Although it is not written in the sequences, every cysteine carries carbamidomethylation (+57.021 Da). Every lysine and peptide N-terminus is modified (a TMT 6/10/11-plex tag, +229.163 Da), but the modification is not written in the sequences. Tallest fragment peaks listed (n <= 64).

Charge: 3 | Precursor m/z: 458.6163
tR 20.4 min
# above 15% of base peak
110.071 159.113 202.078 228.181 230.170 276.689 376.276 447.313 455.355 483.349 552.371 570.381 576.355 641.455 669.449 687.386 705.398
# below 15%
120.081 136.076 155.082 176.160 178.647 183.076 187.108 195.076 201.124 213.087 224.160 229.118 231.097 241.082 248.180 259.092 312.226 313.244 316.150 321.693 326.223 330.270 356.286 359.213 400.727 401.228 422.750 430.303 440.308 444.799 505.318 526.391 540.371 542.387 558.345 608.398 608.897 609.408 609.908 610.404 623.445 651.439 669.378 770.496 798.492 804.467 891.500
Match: IVQDIEAK - 65%
Peak assignments:
y1	376.276
y2	447.313
y2 2+	224.160
y3	576.355
y5	804.467
b3	570.381
b5	798.492
y3-H2O	558.345
b3-H2O	552.371
a3	542.387
a5	770.496
internal-DI-CO	201.124
internal-DI	229.118
intact tag	230.170

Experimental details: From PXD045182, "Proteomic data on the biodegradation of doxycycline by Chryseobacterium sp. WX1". The sample is from Chryseobacterium sp. P567. Enzyme: trypsin. How were the spectra acquired? On Orbitrap Exploris 480, using HCD.